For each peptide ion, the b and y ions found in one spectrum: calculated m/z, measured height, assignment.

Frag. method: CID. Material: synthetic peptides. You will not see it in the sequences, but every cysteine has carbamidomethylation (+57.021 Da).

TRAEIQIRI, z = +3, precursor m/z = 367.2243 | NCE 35
129.582	2	b2++
132.102	2	y1
201.147	4	y3++
229.622	4	b4++
258.156	3	b2
265.176	28	y4++
286.164	34	b5++
288.203	13	y2
321.719	10	y5++
329.193	2	b3
350.193	72	b6++
401.287	100	y3
406.735	10	b7++
421.758	3	y7++
458.236	45	b4
484.785	11	b8++
529.346	48	y4
571.320	25	b5
699.378	3	b6

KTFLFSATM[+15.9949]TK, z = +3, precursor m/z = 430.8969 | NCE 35
248.160	10	y2
284.144	15	y5++
319.189	65	b5++
327.660	75	y6++
362.705	40	b6++
377.218	5	b3
395.196	15	y3
398.224	35	b7++
401.194	15	y7++
448.747	20	b8++
490.302	100	b4
496.244	80	y4
522.265	15	b9++
567.281	35	y5
572.789	35	b10++
637.371	80	b5
654.313	50	y6
724.403	10	b6

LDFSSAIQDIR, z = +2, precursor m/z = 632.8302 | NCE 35
229.118	11	b2
288.203	60	y2
358.208	2	y6++
376.187	15	b3
401.725	3	y7++
403.230	41	y3
445.241	13	y8++
463.219	15	b4
518.775	87	y9++
531.289	100	y4
550.251	13	b5
576.288	7	y10++
621.288	37	b6
644.373	95	y5
715.410	66	y6
734.372	43	b7
802.442	76	y7
862.430	23	b8
889.474	63	y8
977.457	36	b9
1036.542	33	y9
1090.542	19	b10
1151.569	5	y10

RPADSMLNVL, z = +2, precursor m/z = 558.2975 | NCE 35
231.170	2	y2
443.216	18	b8++
492.750	100	b9++
527.257	2	b5
658.298	2	b6
771.382	4	b7
885.425	12	b8
984.493	3	b9

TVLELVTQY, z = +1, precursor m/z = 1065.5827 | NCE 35
411.187	4	y3
443.250	9	b4
510.256	6	y4
556.334	28	b5
623.340	7	y5
655.403	88	b6
752.383	4	y6
756.450	41	b7
865.467	10	y7
884.509	100	b8

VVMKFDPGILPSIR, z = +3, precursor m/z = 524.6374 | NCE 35
199.144	3	b2
236.648	13	y4++
293.190	17	y5++
375.235	4	y3
426.769	4	y8++
437.728	3	b8++
458.280	2	b4
472.288	100	y4
494.270	43	b9++
550.812	80	b10++
585.372	22	y5
642.855	2	b12++
687.384	23	y12++
698.456	1	y6
720.375	3	b6
874.449	12	b8
987.533	34	b9
1100.617	6	b10

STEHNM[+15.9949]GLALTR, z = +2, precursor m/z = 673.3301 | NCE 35
276.167	10	y2
389.251	17	y3
455.188	17	b4
460.288	30	y4
514.769	100	y9++
569.231	17	b5
573.372	7	y5
579.290	17	y10++
629.814	63	y11++
630.393	40	y6
716.267	10	b6
773.288	7	b7
777.429	23	y7
886.372	17	b8
891.472	57	y8
957.409	13	b9
1028.531	10	y9
1070.494	10	b10
1171.541	3	b11

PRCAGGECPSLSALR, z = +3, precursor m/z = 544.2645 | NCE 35
175.119	1	y1
254.161	3	b2
280.182	2	y5++
288.203	2	y2
359.240	6	y3
364.661	11	b7++
372.224	63	y7++
414.192	2	b3
444.676	92	b8++
446.272	31	y4
452.239	33	y8++
485.229	5	b4
493.203	7	b9++
516.761	3	y9++
536.719	12	b10++
559.356	17	y5
573.782	2	y11++
593.261	16	b11++
599.272	5	b6
636.777	5	b12++
646.388	14	y6
672.295	2	b13++
689.316	3	y13++
728.314	25	b7
743.441	100	y7
767.367	2	y14++
888.345	12	b8
903.472	6	y8

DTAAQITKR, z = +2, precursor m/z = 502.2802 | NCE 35
175.119	12	y1
217.082	6	b2
288.119	14	b3
303.214	7	y2
323.206	3	y5++
359.156	36	b4
394.243	46	y7++
404.262	28	y3
444.767	100	y8++
487.215	10	b5
517.346	34	y4
600.299	6	b6
645.404	43	y5
701.346	3	b7
716.441	34	y6
787.478	18	y7
829.441	2	b8

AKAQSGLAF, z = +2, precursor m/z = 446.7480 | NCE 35
166.086	64	y1
200.139	9	b2
237.123	47	y2
271.176	3	b3
350.207	8	y3
364.208	22	b8++
399.235	27	b4
407.229	13	y4
411.229	4	y8++
486.267	13	b5
494.261	31	y5
543.289	5	b6
622.320	4	y6
656.373	57	b7
693.357	18	y7
727.410	100	b8

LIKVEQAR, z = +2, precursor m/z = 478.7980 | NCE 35
175.119	3	y1
227.175	5	b2
246.156	1	y2
355.270	3	b3
356.224	1	b6++
365.714	100	y6++
374.215	6	y3
422.256	11	y7++
454.339	12	b4
503.257	32	y4
583.381	3	b5
602.326	47	y5
730.421	33	y6
782.477	2	b7